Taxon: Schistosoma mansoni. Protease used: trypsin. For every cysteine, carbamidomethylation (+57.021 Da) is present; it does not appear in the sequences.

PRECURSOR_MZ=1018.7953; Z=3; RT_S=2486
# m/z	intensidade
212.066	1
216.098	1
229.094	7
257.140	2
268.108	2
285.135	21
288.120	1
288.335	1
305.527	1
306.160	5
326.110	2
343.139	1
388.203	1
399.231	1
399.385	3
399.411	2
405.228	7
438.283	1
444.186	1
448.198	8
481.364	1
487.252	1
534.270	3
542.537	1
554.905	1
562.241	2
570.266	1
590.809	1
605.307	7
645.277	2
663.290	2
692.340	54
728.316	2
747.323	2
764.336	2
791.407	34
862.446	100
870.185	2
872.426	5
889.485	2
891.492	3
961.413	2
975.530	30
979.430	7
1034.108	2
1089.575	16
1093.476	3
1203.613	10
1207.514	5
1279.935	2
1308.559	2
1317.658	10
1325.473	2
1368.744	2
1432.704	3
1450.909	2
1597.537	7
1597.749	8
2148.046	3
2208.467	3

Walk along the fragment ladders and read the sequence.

With a charge of 3+, the precursor at m/z 1018.7953 amounts to 3053.364 Da as a neutral molecule.

y series, C-terminal end first, starting from the mass of water plus a proton (19.018):
y2 306.160: +287.142 = a gap that may be M + R, or T + W (this step gives no order)
y3 405.228: +99.068 = V
y4 534.270: +129.042 = E
y5 605.307: +71.037 = A
y6 692.340: +87.033 = S
y7 791.407: +99.067 = V
y8 862.446: +71.039 = A
y9 975.530: +113.084 = L/I
y10 1089.575: +114.045 = N
y11 1203.613: +114.038 = N
y12 1317.658: +114.045 = N
MH+ - last y ion: 1736.71 = a gap that this step does not resolve

The b series goes from the N-terminus, and its starting value is a proton (1.007):
b2 285.135: +284.128 = a gap that may be F + H (this step gives no order)
b3 448.198: +163.063 = Y
b4 562.241: +114.043 = N
b5 663.290: +101.049 = T
b6 764.336: +101.046 = T
b8 979.430: +215.094 = a gap that may be N + T, or Q + S (this step gives no order)
b9 1093.476: +114.046 = N
b10 1207.514: +114.038 = N
b11 1308.559: +101.045 = T

Joining the ladders at b 1308.559 and y 1317.658: 429.16 = a gap that this step does not resolve

What the steps support is [284.128]YNTT[215.094]NNT[429.16]NNNLAVSAEV[287.142]; they leave the rest open. Read L as L or I.

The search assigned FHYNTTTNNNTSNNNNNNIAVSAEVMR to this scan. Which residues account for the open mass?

Gap 284.128 -> FH (284.127)
Gap 215.094 -> TN (215.091)
Gap 429.16 -> SNNN (429.161)
Gap 287.142 -> MR (287.142)
Whole peptide: calculated 3053.365 Da, measured 3053.364.

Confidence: confident, 99%
Interpreted peaks: 306.160: y2, 405.228: y3, 534.270: y4, 605.307: y5, 692.340: y6, 791.407: y7, 862.446: y8, 975.530: y9, 1089.575: y10, 1203.613: y11, 1317.658: y12, 285.135: b2, 448.198: b3, 562.241: b4, 663.290: b5, 764.336: b6, 979.430: b8, 1093.476: b9, 1207.514: b10, 1308.559: b11, 388.203: y3-NH3, 645.277: b5-H2O, 961.413: b8-H2O, 257.140: a2, 216.098: internal NT, 229.094: internal NN, 288.120: internal SAE, 343.139: internal NNN, 444.186: internal TNNN